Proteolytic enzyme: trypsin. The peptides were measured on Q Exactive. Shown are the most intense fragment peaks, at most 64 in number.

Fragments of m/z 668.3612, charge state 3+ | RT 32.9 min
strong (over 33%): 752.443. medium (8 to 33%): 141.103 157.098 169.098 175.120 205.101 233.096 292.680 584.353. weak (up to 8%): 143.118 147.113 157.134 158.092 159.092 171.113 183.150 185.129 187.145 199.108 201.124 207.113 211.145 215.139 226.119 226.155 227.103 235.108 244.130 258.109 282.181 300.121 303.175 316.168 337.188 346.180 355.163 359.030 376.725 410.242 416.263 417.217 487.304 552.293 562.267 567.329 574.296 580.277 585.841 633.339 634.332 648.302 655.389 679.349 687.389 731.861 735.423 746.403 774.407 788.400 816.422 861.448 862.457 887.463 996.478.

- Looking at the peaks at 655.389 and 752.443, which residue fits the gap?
  They sit 97.054 apart, and that matches proline (P) (residue mass 97.053).

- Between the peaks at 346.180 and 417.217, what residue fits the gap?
  A difference of 71.037 is observed; it matches alanine (A), residue mass 71.037.

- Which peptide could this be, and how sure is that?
  TMLAYVTTDAAIPAPALQR (99%)

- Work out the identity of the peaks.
  175.12 (y1), 303.18 (y2), 416.26 (y3), 487.30 (y4), 584.35 (y5), 292.68 (y5++), 655.39 (y6), 752.44 (y7), 376.73 (y7++), 233.10 (b2), 346.18 (b3), 417.22 (b4), 580.28 (b5), 679.35 (b6), 996.48 (b9), 158.09 (y1-NH3), 567.33 (y5-NH3), 735.42 (y7-NH3), 562.27 (b5-H2O), 205.10 (a2), 141.10 (PA-CO internal), 157.13 (LA-CO internal), 169.10 (PA internal), 183.15 (IP-CO internal), 185.13 (LA internal), 201.12 (VT internal), 207.11 (AY-CO internal), 211.15 (IP internal), 235.11 (AY internal), 258.11 (DAA internal), 282.18 (AIP internal), 316.17 (MLA internal), 337.19 (PAPA internal), 410.24 (PALQ internal)

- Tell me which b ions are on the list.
  b2, b3, b4, b5, b6 and b9.

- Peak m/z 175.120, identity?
  m/z 175.120 is assigned as y1, that is, the last residue (R), charge 1+.

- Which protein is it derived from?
  Arginine biosynthesis bifunctional protein ArgJ (argJ, A0A0K2GBD1), residues 187 to 205.

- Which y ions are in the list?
  y1, y2, y3, y4, y5, y6 and y7.